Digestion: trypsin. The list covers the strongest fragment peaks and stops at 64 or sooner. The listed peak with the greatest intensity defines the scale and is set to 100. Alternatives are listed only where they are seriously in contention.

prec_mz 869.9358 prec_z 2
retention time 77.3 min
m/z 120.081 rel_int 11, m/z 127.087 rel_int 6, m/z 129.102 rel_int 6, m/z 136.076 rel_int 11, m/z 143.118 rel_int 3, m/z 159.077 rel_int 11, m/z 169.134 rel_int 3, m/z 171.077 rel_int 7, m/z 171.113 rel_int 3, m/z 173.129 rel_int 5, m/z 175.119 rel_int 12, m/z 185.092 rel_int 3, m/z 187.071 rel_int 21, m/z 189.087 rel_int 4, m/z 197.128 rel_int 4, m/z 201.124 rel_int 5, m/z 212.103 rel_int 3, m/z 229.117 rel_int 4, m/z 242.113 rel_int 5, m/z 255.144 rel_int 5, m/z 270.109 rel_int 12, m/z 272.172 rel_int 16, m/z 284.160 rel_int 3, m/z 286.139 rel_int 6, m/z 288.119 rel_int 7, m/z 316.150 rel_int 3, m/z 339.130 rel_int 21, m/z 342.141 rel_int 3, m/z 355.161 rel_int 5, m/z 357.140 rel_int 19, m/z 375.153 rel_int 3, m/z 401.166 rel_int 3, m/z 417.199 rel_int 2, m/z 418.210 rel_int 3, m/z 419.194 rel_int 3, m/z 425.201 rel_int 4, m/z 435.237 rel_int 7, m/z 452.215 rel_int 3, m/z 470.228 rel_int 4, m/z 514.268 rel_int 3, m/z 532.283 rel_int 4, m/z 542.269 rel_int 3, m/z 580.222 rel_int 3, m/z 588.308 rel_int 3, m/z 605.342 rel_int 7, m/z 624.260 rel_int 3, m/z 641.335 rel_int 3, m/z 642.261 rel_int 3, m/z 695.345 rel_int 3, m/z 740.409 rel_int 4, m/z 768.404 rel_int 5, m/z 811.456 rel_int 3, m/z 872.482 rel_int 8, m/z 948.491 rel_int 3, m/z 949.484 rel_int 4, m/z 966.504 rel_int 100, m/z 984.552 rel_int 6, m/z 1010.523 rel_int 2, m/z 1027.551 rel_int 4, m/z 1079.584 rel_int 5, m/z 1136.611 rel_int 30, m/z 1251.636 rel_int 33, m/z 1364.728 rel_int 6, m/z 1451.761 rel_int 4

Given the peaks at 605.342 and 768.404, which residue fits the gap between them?
The residue matching the gap of 163.062 is tyrosine (Y), residue mass 163.063.

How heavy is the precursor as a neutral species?
(m/z − 1.00728) × 2 = 1737.857 Da.

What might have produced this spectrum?
DATSIDGLPTYGLYPR
Conf.: 0.99

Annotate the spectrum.
175.119 y1, 272.172 y2, 435.237 y3, 605.342 y5, 768.404 y6, 966.504 y8, 1079.584 y9, 1136.611 y10, 1251.636 y11, 1364.728 y12, 1451.761 y13, 187.071 b2, 288.119 b3, 375.153 b4, 255.144 y2-NH3, 418.210 y3-NH3, 948.491 y8-H2O, 949.484 y8-NH3, 270.109 b3-H2O, 357.140 b4-H2O, 470.228 b5-H2O, 159.077 a2, 143.118 int(GL-CO), 171.077 int(TS-H2O), 171.113 int(GL), 173.129 int(SI-CO), 189.087 int(TS), 201.124 int(SI), 229.117 int(ID), 286.139 int(IDG), 316.150 int(SID), 417.199 int(TSID), 419.194 int(PTYG), 695.345 int(PTYGLY), 136.076 immonium Y

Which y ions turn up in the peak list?
y1, y2, y3, y5, y6, y8, y9, y10, y11, y12 and y13.

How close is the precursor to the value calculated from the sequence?
Since the calculated m/z is 869.9360, the error works out to -0.2 ppm.

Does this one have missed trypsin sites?
None present.

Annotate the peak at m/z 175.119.
m/z: 175.119 | Ion: y1 | Description: the last residue (R), charge 1+